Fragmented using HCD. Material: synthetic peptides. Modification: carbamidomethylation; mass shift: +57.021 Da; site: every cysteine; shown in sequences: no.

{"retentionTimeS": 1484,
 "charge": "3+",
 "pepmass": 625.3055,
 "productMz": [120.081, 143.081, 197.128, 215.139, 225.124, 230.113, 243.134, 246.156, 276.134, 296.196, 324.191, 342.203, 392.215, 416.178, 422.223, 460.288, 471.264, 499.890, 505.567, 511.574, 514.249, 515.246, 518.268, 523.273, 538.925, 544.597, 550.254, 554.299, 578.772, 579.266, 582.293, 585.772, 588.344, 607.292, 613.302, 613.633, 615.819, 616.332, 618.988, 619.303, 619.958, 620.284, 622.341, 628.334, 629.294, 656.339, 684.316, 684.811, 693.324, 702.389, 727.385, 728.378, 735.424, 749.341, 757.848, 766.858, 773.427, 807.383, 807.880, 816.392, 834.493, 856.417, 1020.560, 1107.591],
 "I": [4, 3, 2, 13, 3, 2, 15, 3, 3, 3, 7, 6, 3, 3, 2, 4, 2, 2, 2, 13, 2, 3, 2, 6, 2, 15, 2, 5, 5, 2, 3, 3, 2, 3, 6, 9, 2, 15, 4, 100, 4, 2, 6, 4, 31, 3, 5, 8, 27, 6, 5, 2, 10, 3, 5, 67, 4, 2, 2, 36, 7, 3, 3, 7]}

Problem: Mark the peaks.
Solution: immonium F (120.08); a2+ (215.14); b2-H2O+ (225.12); int. QT (230.11); b2+ (243.13); int. FQ (276.13); b3-H2O+ (324.19); b3+ (342.20); y6++ (392.22); b4-H2O+ (471.26); y12+++ (511.57); y8++ (514.25); y4+ (518.27); y13+++ (544.60); y9++ (578.77); y14+++ (582.29); parent-H2O+++ (619.30); y10-H2O++ (620.28); y10++ (629.29); y11-H2O++ (684.32); y11-NH3++ (684.81); y11++ (693.32); y12-H2O++ (757.85); y12++ (766.86); y13-H2O++ (807.38); y13-NH3++ (807.88); y13++ (816.39)

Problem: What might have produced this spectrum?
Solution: ELVFQTEEDHKTNQR
Confidence: 0.99
Other contenders: nothing close